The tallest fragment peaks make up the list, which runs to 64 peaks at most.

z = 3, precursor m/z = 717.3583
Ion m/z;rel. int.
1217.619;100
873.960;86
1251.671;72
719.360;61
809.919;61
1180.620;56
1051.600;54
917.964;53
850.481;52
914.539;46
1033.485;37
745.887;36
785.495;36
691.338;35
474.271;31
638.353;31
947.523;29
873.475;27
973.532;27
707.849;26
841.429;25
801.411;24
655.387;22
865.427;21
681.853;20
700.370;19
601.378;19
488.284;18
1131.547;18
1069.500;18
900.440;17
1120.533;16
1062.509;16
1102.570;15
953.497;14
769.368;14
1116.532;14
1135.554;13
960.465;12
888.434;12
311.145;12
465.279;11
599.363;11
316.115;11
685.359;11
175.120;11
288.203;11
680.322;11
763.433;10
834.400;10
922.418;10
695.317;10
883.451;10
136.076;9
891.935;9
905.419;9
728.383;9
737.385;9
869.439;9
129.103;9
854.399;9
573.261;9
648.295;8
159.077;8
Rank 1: DAEAQQQQAEHEALIAELR (0.99)
Elemental formula: C89H144N28O34; Bond coverage: 10 of 18; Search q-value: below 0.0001
Marked peaks: y11 = 1251.67; y14-NH3^2+ = 809.92; y10 = 1180.62; y9 = 1051.60; y16^2+ = 917.96; y8 = 914.54; y13-NH3^2+ = 745.89; y7 = 785.50; y12-NH3^2+ = 681.85; y5 = 601.38; y4 = 488.28; b3 = 316.12; y1 = 175.12; y2 = 288.20; a2 = 159.08

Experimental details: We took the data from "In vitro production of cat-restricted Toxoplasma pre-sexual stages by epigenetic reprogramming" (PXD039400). The study covers Homo sapiens and Toxoplasma gondii RH. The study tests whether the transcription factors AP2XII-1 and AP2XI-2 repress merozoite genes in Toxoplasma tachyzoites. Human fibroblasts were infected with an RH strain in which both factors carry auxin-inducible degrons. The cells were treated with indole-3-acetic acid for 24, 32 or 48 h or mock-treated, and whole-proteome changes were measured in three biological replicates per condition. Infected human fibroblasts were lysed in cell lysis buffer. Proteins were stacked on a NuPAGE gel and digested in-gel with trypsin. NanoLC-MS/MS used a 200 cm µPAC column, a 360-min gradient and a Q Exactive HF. The sample: strain: RH AP2XII-1 mAID / AP2XI-2 mAID; material: infected human foreskin fibroblast cells; genotype: AP2XII-1 and AP2XI-2 conditional double knockdown (auxin-inducible degron); treatment: indole-3-acetic acid (AP2 depletion); time: 48 h; medium: DMEM with 10% fetal bovine serum. Digestion of the proteins employed trypsin. The instrument in this experiment was Q Exactive HF.